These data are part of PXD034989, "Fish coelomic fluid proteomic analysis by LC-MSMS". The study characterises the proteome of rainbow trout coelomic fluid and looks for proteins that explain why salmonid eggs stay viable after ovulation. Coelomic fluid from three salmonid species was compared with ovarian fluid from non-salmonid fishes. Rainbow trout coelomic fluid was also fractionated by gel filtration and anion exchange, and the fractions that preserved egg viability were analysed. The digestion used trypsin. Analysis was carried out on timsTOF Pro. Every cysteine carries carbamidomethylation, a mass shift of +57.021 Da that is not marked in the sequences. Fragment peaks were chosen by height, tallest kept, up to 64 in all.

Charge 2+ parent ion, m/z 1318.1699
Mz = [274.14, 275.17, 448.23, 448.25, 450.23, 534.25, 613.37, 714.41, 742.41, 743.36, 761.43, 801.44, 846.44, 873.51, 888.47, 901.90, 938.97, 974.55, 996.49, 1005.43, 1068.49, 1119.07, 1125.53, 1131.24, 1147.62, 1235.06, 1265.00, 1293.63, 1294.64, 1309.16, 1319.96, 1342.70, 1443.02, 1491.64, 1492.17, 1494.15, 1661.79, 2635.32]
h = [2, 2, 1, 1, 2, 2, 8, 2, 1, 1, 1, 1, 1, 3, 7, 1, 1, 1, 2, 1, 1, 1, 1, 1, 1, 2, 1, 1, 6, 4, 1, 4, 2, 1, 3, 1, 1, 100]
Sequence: SVSM[+15.9949]IILLTDGM[+15.9949]PNSGVSSTPQIQK
Posterior probability: 90%
Modified residues: oxidation on M4 and oxidation on M12
Theoretical neutral mass: 2634.3245 Da
Share of listed intensity explained: 78%
Precursor neutral mass: 2634.325 Da
Residues the ladder does not order: S1-S3, M4-I5, D10-M12, P13-V17, P21-I23, Q24-K25
Annotated peaks: 275.17 y2 | 613.37 y5 | 714.41 y6 | 801.44 y7 | 888.47 y8 | 1342.70 y13 | 1661.79 y16 | 274.14 b3 | 534.25 b5 | 873.51 b8 | 974.55 b9 | 1293.63 b12 | 742.41 b7-H2O | 1309.16 precursor-H2O++ | 2635.32 precursor